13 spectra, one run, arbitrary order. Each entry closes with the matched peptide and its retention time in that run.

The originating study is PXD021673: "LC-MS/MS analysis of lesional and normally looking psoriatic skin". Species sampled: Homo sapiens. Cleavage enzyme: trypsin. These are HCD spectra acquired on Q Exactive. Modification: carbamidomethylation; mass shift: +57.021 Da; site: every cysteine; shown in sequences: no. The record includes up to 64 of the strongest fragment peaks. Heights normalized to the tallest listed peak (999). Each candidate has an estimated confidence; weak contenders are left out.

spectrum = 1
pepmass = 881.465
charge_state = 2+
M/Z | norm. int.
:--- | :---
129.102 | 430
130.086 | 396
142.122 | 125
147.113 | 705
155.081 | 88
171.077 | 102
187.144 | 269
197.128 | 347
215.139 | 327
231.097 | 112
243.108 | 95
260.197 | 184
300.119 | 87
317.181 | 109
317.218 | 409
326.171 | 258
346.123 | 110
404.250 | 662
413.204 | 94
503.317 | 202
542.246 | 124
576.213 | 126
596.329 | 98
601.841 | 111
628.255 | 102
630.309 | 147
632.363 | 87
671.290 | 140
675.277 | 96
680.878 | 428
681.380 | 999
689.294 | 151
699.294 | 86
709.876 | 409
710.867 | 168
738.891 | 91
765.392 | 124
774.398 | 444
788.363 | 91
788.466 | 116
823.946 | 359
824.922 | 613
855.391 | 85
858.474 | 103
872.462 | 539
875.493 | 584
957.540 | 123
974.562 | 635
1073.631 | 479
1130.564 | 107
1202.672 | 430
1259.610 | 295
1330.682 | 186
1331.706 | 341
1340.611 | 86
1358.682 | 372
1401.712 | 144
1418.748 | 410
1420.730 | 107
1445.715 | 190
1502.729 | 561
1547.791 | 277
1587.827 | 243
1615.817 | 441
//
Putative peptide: ITESEEVVSREVSGIK
Conf.: 99%
Runners-up: none in contention
Fragment ions: y1 (147.11), y2 (260.20), y3 (317.22), y4 (404.25), y5 (503.32), y6 (632.36), y7 (788.47), y8 (875.49), y9 (974.56), y10 (1073.63), y11 (1202.67), y11++ (601.84), y12 (1331.71), y13 (1418.75), y13++ (709.88), y14 (1547.79), y14++ (774.40), y15++ (824.92), b2 (215.14), b6 (689.29), b7 (788.36), b10 (1130.56), b11 (1259.61), b11++ (630.31), b12 (1358.68), b13 (1445.72), b14 (1502.73), b15 (1615.82), y1-H2O (129.10), y1-NH3 (130.09), y8-NH3 (858.47), y9-NH3 (957.54), y13-NH3 (1401.71), y14-H2O++ (765.39), b2-H2O (197.13), b3-H2O (326.17), b4-H2O (413.20), b5-H2O (542.25), b6-H2O (671.29), a2 (187.14), a12 (1330.68), a15 (1587.83), p-H2O++ (872.46), internal-TE (231.10), internal-ESE (346.12)
RT: 48.4 min

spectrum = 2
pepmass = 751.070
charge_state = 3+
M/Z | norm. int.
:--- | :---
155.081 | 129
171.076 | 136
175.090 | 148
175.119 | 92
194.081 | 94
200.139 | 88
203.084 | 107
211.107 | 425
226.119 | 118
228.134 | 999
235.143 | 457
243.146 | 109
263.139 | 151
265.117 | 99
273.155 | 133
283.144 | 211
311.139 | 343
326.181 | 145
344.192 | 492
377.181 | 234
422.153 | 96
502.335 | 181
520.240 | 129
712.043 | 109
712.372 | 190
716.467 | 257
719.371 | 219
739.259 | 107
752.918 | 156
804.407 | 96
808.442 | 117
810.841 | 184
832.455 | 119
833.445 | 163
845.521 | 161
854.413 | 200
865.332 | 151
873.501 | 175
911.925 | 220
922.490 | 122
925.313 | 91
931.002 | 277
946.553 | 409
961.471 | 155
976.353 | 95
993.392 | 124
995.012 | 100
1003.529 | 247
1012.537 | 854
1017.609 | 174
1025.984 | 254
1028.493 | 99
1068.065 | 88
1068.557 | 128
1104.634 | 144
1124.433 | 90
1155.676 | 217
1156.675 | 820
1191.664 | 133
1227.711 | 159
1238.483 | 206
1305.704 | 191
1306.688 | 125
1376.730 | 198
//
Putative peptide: VQYDLQKANSSATETINKLK
Conf.: 99%
Runners-up: none in contention
Fragment ions: y4 (502.34), y6 (716.47), y7 (845.52), y8 (946.55), y9 (1017.61), y10 (1104.63), y11 (1191.66), y12 (1305.70), y13 (1376.73), y14++ (752.92), y16++ (873.50), y17++ (931.00), y18++ (1012.54), b2 (228.13), y15-NH3++ (808.44), y17-NH3++ (922.49), y18-H2O++ (1003.53), y19-NH3++ (1068.07), b2-NH3 (211.11), a2 (200.14), internal-NK (243.15), internal-QYDL (520.24)
RT: 48.6 min

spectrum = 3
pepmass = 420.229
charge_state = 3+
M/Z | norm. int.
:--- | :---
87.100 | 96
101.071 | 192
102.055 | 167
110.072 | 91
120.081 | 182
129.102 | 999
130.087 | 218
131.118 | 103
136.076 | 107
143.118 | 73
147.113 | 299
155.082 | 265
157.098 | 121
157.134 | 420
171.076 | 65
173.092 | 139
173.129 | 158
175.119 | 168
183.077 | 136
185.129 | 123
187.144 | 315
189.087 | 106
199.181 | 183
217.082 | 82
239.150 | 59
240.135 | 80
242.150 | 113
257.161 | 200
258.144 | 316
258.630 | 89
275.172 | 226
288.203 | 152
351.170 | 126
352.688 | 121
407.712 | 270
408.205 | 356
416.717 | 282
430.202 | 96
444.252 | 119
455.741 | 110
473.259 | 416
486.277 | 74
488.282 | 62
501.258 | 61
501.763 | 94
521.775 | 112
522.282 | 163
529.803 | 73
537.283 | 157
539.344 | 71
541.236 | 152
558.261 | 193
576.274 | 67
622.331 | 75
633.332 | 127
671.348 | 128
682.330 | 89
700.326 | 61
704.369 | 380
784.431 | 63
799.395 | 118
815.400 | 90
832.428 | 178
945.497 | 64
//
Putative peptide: EALLQASRDQK
Conf.: 99%
Runners-up: none in contention
Fragment ions: y1 (147.11), y2 (275.17), y5 (633.33), y6 (704.37), y6++ (352.69), y7 (832.43), y7++ (416.72), y8++ (473.26), y9++ (529.80), y1-H2O (129.10), y1-NH3 (130.09), y2-H2O (257.16), y2-NH3 (258.14), y7-NH3 (815.40), y7-H2O++ (407.71), y7-NH3++ (408.21), b2-H2O (183.08), a1 (102.06), a2 (173.09), internal-ASRD (430.20), Imm-Q (101.07)
RT: 28.7 min

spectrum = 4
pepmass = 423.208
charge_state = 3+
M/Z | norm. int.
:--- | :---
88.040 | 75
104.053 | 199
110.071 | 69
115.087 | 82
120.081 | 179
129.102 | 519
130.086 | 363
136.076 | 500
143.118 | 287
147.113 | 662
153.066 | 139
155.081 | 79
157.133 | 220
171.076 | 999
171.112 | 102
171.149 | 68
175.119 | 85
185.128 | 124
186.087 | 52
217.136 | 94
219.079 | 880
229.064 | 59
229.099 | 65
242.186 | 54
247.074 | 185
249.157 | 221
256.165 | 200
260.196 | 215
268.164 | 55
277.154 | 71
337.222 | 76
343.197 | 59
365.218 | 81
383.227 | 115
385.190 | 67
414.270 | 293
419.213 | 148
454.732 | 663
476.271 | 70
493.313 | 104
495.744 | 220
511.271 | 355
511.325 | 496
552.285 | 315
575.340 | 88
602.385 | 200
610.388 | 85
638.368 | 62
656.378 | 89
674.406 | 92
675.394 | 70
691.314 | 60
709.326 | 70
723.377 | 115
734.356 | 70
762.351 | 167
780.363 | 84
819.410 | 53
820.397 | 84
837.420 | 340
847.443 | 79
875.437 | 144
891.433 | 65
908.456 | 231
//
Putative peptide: DMLANFRGSEK
Conf.: 99%
Runners-up: none in contention
Fragment ions: y1 (147.11), y6 (723.38), y7 (837.42), y7++ (419.21), y8 (908.46), y8++ (454.73), y9++ (511.27), b2 (247.07), y1-H2O (129.10), y1-NH3 (130.09), y7-H2O (819.41), y7-NH3 (820.40), y8-NH3 (891.43), b2-H2O (229.06), a1 (88.04), a2 (219.08), Imm-M (104.05), Imm-F (120.08)
Further peaks fit a co-eluting peptide: LKSVPMVPPGIK (3+, m/z 422.59): b2 (242.19), y2 (260.20), y4 (414.27), y5 (511.33), y6 (610.39), b6 (656.38)
RT: 47.2 min

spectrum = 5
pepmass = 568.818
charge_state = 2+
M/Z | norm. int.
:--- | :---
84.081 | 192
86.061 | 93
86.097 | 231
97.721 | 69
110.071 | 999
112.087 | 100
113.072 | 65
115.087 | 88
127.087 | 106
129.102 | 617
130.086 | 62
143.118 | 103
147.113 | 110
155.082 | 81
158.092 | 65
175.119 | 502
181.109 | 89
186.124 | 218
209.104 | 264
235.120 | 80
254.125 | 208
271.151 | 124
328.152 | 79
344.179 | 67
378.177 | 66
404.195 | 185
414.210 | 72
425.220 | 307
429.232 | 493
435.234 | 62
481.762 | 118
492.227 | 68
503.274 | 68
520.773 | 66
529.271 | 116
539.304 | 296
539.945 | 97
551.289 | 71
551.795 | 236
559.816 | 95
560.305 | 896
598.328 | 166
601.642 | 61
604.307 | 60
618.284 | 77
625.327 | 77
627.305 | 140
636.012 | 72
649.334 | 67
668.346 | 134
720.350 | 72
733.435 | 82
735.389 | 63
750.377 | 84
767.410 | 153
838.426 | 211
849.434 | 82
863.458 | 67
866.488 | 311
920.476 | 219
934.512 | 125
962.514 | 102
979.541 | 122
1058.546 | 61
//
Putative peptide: NRVVEHNIR
Conf.: 99%
Runners-up: none in contention
Fragment ions: y1 (175.12), y4 (539.30), y5 (668.35), y6 (767.41), y7 (866.49), b2 (271.15), b5 (598.33), b6 (735.39), b7 (849.43), b7++ (425.22), b8 (962.51), b8++ (481.76), y1-NH3 (158.09), b2-NH3 (254.13), p-H2O++ (559.82), p-NH3++ (560.31), Imm-L/I (86.10), Imm-H (110.07), Imm-R-NH3 (112.09)
RT: 20.3 min

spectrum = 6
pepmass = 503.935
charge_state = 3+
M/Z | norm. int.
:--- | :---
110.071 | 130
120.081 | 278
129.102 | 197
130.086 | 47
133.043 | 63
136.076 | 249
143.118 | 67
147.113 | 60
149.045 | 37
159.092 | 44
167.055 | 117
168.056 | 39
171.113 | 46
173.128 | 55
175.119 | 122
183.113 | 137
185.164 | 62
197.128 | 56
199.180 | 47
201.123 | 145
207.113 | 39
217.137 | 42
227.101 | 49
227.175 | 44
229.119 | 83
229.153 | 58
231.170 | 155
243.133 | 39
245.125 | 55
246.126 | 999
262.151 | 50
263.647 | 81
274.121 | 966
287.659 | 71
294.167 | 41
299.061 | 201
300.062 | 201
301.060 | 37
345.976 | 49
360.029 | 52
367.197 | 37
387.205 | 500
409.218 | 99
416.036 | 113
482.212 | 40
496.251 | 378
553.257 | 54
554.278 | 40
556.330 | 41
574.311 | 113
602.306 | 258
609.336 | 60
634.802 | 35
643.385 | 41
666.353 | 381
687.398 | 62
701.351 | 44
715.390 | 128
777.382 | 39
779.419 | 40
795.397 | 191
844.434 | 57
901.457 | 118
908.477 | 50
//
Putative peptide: MRQSVLEGLSFSR
Conf.: 99%
Runners-up: none in contention
Fragment ions: y1 (175.12), y2 (262.15), y3 (409.22), y4 (496.25), y5 (609.34), y6 (666.35), y7 (795.40), y8 (908.48), b5 (602.31), b6 (715.39), b7 (844.43), b8 (901.46), y2-NH3 (245.13), y7-H2O (777.38), a5 (574.31), a6 (687.40), Imm-F (120.08)
RT: 55.2 min

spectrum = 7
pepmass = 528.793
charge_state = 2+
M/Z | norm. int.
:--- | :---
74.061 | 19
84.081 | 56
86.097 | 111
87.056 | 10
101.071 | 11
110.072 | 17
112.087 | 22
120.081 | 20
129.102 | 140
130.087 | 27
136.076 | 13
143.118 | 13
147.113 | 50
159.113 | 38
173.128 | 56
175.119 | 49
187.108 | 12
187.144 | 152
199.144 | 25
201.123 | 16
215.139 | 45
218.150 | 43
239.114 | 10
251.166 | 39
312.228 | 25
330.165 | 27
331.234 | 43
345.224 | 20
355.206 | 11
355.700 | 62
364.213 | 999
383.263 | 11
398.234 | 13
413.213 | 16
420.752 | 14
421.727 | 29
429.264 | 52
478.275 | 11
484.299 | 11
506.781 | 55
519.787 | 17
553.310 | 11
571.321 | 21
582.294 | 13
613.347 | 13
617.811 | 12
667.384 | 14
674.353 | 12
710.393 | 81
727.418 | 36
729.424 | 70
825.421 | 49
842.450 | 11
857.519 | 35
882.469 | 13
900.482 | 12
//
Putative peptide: TLDPERLGR
Conf.: 99%
Runners-up: none in contention
Fragment ions: y1 (175.12), y3 (345.22), y4++ (251.17), y6 (727.42), y6++ (364.21), y7 (842.45), y7++ (421.73), y8++ (478.28), b2 (215.14), b3 (330.17), b8 (882.47), y4-NH3 (484.30), y5-NH3 (613.35), y6-NH3 (710.39), y6-H2O++ (355.21), y6-NH3++ (355.70), y7-NH3 (825.42), y7-NH3++ (413.21), a1 (74.06), a2 (187.14), p-H2O++ (519.79), internal-PERLG (553.31), Imm-L/I (86.10), Imm-R-NH3 (112.09)
RT: 34.9 min

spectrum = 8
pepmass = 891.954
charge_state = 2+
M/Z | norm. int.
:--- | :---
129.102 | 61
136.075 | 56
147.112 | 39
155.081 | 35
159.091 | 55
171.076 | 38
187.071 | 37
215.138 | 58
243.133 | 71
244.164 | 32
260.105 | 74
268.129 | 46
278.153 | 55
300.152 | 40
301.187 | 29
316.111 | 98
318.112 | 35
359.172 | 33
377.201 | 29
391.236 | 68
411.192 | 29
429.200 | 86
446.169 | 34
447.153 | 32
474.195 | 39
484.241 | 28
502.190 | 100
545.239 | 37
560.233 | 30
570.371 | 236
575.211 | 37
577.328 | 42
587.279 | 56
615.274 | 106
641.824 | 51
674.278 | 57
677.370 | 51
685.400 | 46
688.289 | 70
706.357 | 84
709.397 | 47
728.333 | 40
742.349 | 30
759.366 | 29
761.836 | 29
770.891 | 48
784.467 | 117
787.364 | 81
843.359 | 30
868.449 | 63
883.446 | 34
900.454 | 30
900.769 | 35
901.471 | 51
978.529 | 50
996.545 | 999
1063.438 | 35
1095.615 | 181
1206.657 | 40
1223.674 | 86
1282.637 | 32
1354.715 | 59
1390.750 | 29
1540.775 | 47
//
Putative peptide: IEGEMQVPDVDIRGPK
Conf.: 99%
Runners-up: none in contention
Fragment ions: y1 (147.11), y2 (244.16), y3 (301.19), y5 (570.37), y6 (685.40), y7 (784.47), y9 (996.55), y10 (1095.62), y11 (1223.67), y12 (1354.72), y14 (1540.78), y14++ (770.89), b2 (243.13), b3 (300.15), b4 (429.20), b5 (560.23), b6 (688.29), b7 (787.36), y1-H2O (129.10), y9-H2O (978.53), y11-NH3 (1206.66), b4-H2O (411.19), a2 (215.14), a7 (759.37), p-NH3++ (883.45), internal-GP (155.08), internal-EG (187.07), internal-MQ (260.11), internal-EGE (316.11), internal-GEM (318.11), internal-MQV (359.17), internal-GEMQ (446.17), internal-EGEM (447.15)
RT: 51.1 min

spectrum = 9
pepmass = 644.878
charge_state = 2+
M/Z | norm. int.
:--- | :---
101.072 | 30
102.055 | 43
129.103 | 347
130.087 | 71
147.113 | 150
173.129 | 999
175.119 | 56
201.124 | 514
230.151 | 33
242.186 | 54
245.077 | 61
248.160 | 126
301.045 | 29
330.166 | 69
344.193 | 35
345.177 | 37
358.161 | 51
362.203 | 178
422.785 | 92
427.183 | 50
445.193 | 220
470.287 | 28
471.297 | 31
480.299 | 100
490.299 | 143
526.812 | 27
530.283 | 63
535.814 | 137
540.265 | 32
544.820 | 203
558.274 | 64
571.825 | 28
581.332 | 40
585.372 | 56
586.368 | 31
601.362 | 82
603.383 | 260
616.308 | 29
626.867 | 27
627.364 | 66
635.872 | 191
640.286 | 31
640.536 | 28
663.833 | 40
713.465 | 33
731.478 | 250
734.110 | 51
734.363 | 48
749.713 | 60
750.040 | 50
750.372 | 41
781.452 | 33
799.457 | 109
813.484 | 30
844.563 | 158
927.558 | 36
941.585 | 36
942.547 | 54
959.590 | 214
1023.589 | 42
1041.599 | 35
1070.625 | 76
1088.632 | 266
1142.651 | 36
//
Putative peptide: SLEDLKLKNTK
Conf.: 99%
Runners-up: none in contention
Fragment ions: y1 (147.11), y2 (248.16), y3 (362.20), y4 (490.30), y5 (603.38), y6 (731.48), y7 (844.56), y7++ (422.79), y8 (959.59), y8++ (480.30), y9 (1088.63), y9++ (544.82), y10++ (601.36), b2 (201.12), b3 (330.17), b4 (445.19), b5 (558.27), b7 (799.46), b8 (927.56), b9 (1041.60), b10 (1142.65), b10++ (571.83), y1-H2O (129.10), y1-NH3 (130.09), y2-H2O (230.15), y3-H2O (344.19), y3-NH3 (345.18), y5-H2O (585.37), y6-H2O (713.47), y8-H2O (941.59), y8-H2O++ (471.30), y9-H2O (1070.63), y9-H2O++ (535.81), b4-H2O (427.18), b5-H2O (540.27), b7-H2O (781.45), b9-H2O (1023.59), a2 (173.13), a5 (530.28), p-H2O++ (635.87), internal-LK (242.19), internal-ED (245.08), internal-LED (358.16), Imm-E (102.06)
RT: 33.6 min

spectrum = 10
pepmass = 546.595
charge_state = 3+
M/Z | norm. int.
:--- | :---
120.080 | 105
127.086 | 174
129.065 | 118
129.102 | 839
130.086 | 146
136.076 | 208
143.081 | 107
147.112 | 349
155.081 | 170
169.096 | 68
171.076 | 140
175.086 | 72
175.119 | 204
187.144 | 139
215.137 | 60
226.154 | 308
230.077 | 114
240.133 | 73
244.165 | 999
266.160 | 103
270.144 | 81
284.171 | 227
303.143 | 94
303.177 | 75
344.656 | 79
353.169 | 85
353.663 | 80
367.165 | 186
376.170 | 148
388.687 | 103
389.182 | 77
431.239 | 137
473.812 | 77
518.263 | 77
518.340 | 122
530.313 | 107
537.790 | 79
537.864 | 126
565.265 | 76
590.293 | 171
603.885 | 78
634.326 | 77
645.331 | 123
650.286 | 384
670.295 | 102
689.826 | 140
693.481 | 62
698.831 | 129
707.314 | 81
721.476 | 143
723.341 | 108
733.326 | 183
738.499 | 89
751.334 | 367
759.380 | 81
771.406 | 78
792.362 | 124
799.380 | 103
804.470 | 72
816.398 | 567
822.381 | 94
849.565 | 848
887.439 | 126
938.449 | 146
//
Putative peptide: YRESNTAGNDVFHK
Conf.: 99%
Runners-up: none in contention
Fragment ions: y1 (147.11), y2 (284.17), y3 (431.24), y4 (530.31), y5 (645.33), y6 (759.38), y7 (816.40), y8 (887.44), b5 (650.29), b6 (751.33), b6++ (376.17), b7 (822.38), y1-H2O (129.10), y1-NH3 (130.09), y2-H2O (266.16), y7-NH3 (799.38), b2-NH3 (303.14), b6-H2O (733.33), b6-H2O++ (367.17), a6 (723.34), Imm-F (120.08), Imm-Y (136.08)
RT: 27.5 min

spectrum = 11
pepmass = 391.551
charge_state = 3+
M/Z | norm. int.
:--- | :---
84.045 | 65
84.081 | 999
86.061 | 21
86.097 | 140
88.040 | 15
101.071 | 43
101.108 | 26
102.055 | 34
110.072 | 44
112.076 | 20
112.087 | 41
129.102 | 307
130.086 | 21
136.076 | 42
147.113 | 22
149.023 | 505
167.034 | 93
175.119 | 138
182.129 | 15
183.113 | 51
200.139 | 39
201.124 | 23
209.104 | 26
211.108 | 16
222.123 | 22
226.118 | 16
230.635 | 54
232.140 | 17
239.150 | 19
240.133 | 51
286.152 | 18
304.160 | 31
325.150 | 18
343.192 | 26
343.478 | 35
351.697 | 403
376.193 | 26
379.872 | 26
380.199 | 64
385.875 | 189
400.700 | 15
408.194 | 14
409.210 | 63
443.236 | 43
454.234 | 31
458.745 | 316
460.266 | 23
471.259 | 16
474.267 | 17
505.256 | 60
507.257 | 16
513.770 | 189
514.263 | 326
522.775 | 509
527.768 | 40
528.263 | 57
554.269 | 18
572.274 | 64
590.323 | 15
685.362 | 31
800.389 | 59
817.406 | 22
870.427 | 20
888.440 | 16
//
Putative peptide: KQVDLERER
Conf.: 99%
Runners-up: none in contention
Fragment ions: y1 (175.12), y2 (304.16), y3 (460.27), y3++ (230.64), y5++ (351.70), y6++ (409.21), y7++ (458.75), y8++ (522.78), b4 (471.26), y2-H2O (286.15), y3-NH3 (443.24), y3-NH3++ (222.12), y4-NH3 (572.27), y5-NH3 (685.36), y6-NH3 (800.39), y6-NH3++ (400.70), y8-H2O++ (513.77), y8-NH3++ (514.26), b2-H2O (239.15), b2-NH3 (240.13), b4-NH3 (454.23), a1 (101.11), p-NH3+++ (385.88), Imm-E-H2O (84.05), Imm-K-NH3 (84.08), Imm-L/I (86.10), Imm-D (88.04), Imm-Q (101.07), Imm-E (102.06), Imm-R-NH3 (112.09)
RT: 22.0 min

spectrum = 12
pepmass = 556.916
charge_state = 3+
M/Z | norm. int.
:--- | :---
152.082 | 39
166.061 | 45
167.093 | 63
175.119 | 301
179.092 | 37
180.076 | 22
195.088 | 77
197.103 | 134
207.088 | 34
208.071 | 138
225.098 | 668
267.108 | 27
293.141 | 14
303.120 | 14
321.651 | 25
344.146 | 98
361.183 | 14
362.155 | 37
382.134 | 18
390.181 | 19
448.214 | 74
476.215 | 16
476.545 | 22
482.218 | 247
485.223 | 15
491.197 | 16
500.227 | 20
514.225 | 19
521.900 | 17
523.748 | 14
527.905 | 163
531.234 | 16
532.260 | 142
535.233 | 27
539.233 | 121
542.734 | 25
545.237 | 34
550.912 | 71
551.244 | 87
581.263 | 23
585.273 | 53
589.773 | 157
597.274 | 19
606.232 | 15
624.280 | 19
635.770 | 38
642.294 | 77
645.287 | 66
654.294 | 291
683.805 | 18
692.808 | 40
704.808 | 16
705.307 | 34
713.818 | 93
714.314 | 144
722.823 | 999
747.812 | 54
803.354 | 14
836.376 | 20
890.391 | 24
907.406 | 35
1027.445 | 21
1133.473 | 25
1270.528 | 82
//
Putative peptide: SHHEDRAGHGHSADR
Conf.: 99%
Runners-up: none in contention
Fragment ions: y1 (175.12), y3 (361.18), y4 (448.21), y5 (585.27), y5++ (293.14), y6 (642.29), y6++ (321.65), y7++ (390.18), y8 (836.38), y9 (907.41), y10++ (532.26), y11++ (589.77), y12++ (654.29), y13++ (722.82), y13+++ (482.22), y14+++ (527.91), b2 (225.10), b3 (362.16), b4 (491.20), b5 (606.23), b8 (890.39), b9 (1027.45), b9++ (514.23), b10++ (542.73), b14++ (747.81), y6-H2O (624.28), y10-NH3++ (523.75), y11-NH3++ (581.26), y12-H2O++ (645.29), y13-H2O++ (713.82), y13-NH3++ (714.31), b2-H2O (207.09), b3-H2O (344.15), a2 (197.10), p-H2O+++ (550.91), p-NH3+++ (551.24), internal-GH-CO (167.09), internal-GH (195.09), internal-HE (267.11), internal-HED (382.13)
RT: 16.3 min

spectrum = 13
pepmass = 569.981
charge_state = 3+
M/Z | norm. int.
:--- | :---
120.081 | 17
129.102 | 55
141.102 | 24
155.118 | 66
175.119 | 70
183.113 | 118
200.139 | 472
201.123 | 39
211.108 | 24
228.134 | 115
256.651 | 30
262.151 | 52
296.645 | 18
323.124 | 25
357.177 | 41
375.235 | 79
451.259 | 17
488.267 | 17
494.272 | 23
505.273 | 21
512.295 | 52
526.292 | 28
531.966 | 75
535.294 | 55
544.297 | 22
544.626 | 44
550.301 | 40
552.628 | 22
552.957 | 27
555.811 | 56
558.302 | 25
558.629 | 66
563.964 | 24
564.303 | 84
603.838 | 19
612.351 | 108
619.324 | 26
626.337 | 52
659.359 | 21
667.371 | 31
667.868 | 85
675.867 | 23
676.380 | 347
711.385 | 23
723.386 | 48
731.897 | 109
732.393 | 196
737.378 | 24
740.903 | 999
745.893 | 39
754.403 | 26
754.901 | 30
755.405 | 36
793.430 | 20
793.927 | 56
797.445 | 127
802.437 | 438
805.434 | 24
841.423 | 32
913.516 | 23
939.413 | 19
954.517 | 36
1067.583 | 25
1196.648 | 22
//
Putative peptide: NLEQLRLSQNHISR
Conf.: 99%
Runners-up: none in contention
Fragment ions: y1 (175.12), y2 (262.15), y3 (375.24), y4 (512.30), y4++ (256.65), y5 (626.34), y6 (754.40), y7 (841.42), y8 (954.52), y9++ (555.81), y10++ (612.35), y11++ (676.38), y11+++ (451.26), y12++ (740.90), y12+++ (494.27), y13++ (797.45), y13+++ (531.97), b2 (228.13), b3 (357.18), b10 (1196.65), y10-NH3++ (603.84), y11-H2O++ (667.37), y11-NH3++ (667.87), y12-H2O++ (731.90), y12-NH3++ (732.39), b2-NH3 (211.11), a2 (200.14), p-NH3+++ (564.30), internal-LS-H2O (183.11), internal-LS (201.12)
RT: 39.4 min